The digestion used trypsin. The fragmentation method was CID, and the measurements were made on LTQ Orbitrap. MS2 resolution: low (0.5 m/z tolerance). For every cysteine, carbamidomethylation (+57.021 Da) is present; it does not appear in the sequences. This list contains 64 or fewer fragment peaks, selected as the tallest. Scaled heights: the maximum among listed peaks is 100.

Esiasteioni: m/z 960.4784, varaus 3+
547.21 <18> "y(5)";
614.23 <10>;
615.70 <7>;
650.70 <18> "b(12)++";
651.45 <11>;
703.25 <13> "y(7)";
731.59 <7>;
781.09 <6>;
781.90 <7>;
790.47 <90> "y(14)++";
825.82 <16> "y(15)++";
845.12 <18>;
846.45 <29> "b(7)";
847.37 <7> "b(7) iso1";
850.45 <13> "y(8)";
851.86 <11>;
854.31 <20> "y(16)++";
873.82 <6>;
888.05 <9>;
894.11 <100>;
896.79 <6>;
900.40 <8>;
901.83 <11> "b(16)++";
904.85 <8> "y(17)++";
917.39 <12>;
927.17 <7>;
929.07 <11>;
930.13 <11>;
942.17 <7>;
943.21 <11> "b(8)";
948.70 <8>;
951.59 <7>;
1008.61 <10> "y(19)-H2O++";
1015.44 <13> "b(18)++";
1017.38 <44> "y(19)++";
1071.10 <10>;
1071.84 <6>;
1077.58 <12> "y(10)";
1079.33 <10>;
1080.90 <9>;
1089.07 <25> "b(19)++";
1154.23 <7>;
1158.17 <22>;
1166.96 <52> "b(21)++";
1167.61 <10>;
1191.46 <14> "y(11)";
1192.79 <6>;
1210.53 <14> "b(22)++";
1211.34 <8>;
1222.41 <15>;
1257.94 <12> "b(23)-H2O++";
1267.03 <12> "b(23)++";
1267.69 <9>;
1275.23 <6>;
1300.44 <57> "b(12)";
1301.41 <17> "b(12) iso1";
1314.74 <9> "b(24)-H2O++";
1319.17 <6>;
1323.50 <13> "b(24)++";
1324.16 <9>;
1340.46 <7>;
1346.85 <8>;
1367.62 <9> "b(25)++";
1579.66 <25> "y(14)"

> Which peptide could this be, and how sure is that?
- VYSHLMDPQTGAPYQNNLM[Oxidation]GVSIISK - 99%

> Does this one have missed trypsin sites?
Missed cleavages: none.

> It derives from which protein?
FAD:protein FMN transferase (apbE1, F9UMN9), residues 302 to 327.